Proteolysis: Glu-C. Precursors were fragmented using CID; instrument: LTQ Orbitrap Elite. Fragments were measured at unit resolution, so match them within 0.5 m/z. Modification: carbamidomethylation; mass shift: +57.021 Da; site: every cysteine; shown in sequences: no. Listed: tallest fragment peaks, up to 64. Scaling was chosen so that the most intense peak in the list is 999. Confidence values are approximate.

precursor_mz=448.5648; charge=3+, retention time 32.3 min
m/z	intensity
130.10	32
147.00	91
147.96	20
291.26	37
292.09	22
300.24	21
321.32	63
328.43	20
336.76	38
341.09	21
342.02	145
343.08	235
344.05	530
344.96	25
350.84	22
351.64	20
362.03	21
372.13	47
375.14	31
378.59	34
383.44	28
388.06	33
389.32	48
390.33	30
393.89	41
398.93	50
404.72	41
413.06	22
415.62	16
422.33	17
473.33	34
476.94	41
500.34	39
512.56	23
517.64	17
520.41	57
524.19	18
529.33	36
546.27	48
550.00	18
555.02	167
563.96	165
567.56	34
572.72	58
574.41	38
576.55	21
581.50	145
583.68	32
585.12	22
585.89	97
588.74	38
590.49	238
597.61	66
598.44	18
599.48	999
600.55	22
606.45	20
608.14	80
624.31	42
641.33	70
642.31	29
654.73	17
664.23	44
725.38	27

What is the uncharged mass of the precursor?
Using (m/z − 1.00728) × 3, the mass is 1342.673 Da.

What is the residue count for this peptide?
It contains 13 residues.

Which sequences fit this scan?
- GTKSVTKYSSSAQ (prob. 99%)

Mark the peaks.
147.00 is y1; 343.08 is b7-H2O++ or b7-NH3++; 473.33 is b5; 555.02 is b11-H2O++; 563.96 is b11++; 574.41 is b6; 590.49 is b12-H2O++; 599.48 is b12++

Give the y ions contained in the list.
y1.

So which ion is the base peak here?
m/z 599.48: b12++, the first 12 residues (GTKSVTKYSSSA), charge 2+.